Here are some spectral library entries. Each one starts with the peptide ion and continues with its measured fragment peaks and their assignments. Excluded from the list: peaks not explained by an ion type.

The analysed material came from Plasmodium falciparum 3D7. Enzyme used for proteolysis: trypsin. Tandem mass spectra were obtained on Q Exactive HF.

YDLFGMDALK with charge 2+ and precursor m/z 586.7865
120.080,"349" immonium F
129.102,"245" y1-H2O
130.086,"41" y1-NH3
136.075,"1000" immonium Y
147.112,"110" y1
251.102,"229" a2
260.197,"83" y2
279.096,"484" b2
304.095,"61" internal-GMD
331.233,"75" y3
375.132,"57" internal-GMDA
634.318,"371" y6
781.389,"340" y7
894.475,"93" y8
1009.495,"55" y9
P(correct): 0.99

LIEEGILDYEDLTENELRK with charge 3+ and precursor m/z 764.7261
129.102,"45" y1-H2O
136.075,"159" immonium Y
143.117,"156" internal-GI-CO
171.113,"62" internal-GI
199.180,"1000" a2
215.138,"62" internal-LT
227.175,"291" b2
229.118,"48" internal-LD
231.097,"70" internal-TE
241.081,"150" internal-EE-H2O
243.133,"88" internal-IE
251.101,"61" internal-DY-CO
259.092,"71" internal-EE
279.097,"49" internal-DY
298.102,"104" internal-EEG-H2O
300.155,"81" internal-EGI
303.212,"58" y2
316.113,"172" internal-EEG
408.139,"84" internal-DYE
416.296,"92" y3
429.198,"88" internal-IEEG
524.269,"44" b5-H2O
659.383,"145" y5
705.348,"109" y11^2
762.859,"73" y12^2
788.426,"108" y6
819.402,"99" y13^2
889.471,"258" y7
1002.555,"178" y8
1100.553,"46" y9-NH3
1117.579,"202" y9
1246.625,"181" y10
1409.693,"159" y11
1524.711,"219" y12
1637.803,"130" y13
P(correct): 0.99

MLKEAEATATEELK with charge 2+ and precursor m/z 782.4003
129.102,"1000" y1-H2O
130.086,"63" y1-NH3
147.113,"152" y1
201.087,"34" internal-EA
217.136,"307" a2
242.186,"73" y2-H2O
245.132,"40" b2
260.197,"127" y2
484.259,"61" b4-H2O
502.270,"162" b4
619.325,"65" y5
651.340,"39" y12-H2O^2
660.339,"171" y12^2
690.371,"53" y6
791.419,"59" y7
862.454,"197" y8
991.492,"69" y9
1062.544,"239" y10
1173.566,"73" y11-H2O
1191.566,"282" y11
P(correct): 0.99